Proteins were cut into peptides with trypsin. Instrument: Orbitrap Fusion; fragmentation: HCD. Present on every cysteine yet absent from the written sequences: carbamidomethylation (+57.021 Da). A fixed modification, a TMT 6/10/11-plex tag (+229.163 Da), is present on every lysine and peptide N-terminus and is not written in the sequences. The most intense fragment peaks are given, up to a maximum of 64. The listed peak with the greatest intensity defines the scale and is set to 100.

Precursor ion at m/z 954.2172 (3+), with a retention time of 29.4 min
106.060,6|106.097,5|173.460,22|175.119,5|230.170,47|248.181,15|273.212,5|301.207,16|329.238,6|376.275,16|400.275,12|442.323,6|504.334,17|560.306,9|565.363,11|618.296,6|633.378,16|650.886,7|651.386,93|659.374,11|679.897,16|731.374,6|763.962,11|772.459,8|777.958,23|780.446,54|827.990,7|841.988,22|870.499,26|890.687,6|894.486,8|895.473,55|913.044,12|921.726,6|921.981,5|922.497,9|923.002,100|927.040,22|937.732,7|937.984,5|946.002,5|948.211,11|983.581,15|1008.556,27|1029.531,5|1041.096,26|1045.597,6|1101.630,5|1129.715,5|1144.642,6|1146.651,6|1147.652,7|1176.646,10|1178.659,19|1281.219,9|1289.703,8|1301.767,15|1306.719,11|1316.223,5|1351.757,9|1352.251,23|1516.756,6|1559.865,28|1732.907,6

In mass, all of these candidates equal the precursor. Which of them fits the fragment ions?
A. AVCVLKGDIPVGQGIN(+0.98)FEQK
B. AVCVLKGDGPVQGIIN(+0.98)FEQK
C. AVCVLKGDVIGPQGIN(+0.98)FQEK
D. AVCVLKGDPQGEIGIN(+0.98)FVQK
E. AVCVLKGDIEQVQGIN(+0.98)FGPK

B
Counting the matched b and y ions gives 20 for A, 26 for B, 20 for C, 14 for D and 13 for E.

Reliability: 0.99
Annotation: 230.170 cleaved tag, 273.212 a1, 301.207 b1, 376.275 y1, 400.275 b2, 504.334 y2, 560.306 b3, 565.363 b6^2+, 633.378 y3, 651.386 b8^2+, 659.374 b4, 679.897 b9^2+, 772.459 b5, 777.958 b11^2+, 780.446 y4, 841.988 b12^2+, 870.499 b13^2+, 895.473 y5, 927.040 b14^2+, 948.211 parent-H2O^3+, 983.581 b15^2+, 1008.556 y6, 1041.096 b16^2+, 1101.630 y16^2+, 1129.715 b6, 1178.659 y8, 1289.703 y9-NH3, 1301.767 b8, 1306.719 y9, 1559.865 y12